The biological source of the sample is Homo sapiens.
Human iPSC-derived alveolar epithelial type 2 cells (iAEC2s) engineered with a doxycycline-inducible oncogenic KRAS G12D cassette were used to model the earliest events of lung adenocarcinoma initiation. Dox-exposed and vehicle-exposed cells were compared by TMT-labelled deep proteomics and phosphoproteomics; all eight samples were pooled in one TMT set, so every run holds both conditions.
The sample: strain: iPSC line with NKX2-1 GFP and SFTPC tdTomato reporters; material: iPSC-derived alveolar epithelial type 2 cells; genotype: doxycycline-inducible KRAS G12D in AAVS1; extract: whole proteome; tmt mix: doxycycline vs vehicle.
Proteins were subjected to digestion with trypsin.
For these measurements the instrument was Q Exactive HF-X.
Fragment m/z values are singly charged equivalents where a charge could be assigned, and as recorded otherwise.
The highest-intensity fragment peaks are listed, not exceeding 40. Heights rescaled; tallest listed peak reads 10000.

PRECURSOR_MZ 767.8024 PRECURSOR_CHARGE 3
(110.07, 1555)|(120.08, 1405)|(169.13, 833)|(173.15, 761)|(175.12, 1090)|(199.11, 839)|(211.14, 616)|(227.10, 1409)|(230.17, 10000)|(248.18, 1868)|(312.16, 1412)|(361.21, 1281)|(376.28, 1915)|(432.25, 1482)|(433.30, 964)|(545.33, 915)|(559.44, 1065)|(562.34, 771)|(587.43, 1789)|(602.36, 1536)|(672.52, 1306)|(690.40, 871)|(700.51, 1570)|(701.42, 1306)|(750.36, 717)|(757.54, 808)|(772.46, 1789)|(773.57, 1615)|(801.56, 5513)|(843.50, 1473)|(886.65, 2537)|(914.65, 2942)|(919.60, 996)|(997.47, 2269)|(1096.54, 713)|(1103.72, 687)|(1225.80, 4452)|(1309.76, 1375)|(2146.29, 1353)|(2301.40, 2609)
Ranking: {"(tmt)-MALGVAAINQAIK(tmt)EGK(tmt)": "99%"}
Mass error: -0.2 ppm | Explained intensity: 39% | Cleavages seen: 12 of 15 | From protein: Ras GTPase-activating-like protein IQGAP3 (IQGAP3, Q86VI3) | Residues: 609-624 | Protein's organism: Homo sapiens | Measured neutral mass: 2300.385 Da | Residues whose order the peaks leave open: I8-Q10, A11-I12
Interpreted peaks:
intact tag 230.17
b1 361.21
y1 376.28
b2 432.25
y2 433.30
b3 545.33
y3 562.34
b4 602.36
b5 701.42
b6 772.46
b7 843.50
y4 919.60
y6 1103.72
precursor 2301.40